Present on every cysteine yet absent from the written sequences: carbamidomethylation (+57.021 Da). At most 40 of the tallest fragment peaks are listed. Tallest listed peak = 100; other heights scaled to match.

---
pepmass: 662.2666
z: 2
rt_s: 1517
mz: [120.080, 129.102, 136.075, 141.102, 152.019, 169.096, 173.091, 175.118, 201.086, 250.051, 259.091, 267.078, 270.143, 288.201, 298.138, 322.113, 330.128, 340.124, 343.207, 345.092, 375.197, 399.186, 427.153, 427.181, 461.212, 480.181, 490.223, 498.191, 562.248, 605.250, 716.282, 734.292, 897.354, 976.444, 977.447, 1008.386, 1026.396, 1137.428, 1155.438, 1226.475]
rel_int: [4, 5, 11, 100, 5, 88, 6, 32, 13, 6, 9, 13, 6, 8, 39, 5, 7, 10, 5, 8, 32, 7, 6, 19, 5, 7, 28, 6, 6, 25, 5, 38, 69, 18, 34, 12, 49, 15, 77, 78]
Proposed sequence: PAEEYEDDAER
Assignment confidence: 99%
Chemical formula: C54H78N14O25
Monoisotopic mass: 1322.5263 Da
Share of listed intensity explained: 84%
Cleavages seen: 9 of 10
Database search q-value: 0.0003
Protein match: Titin (Ttn, A2ASS6)
Residues: 34085-34095
Precursor neutral mass: 1322.519 Da
Peak assignments: immonium Y (136.075); a2 (141.102); b2 (169.096); int. AE-CO (173.091); y1 (175.118); int. AE (201.086); int. EE (259.091); a3 (270.143); b3 (298.138); int. AEE (330.128); y3 (375.197); a4 (399.186); b4 (427.181); y4 (490.223); y5 (605.250); y6-H2O (716.282); y6 (734.292); y7 (897.354); y8-H2O (1008.386); y8 (1026.396); y9-H2O (1137.428); y9 (1155.438); y10 (1226.475)

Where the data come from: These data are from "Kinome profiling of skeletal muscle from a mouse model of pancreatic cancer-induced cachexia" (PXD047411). Species sampled: Mus musculus. Sample details: strain: C57BL/6J; material: quadriceps muscle; extract: multiplexed kinase inhibitor bead enrichment. The digesting enzyme was trypsin. Spectra from Q Exactive HF, fragmentation method HCD.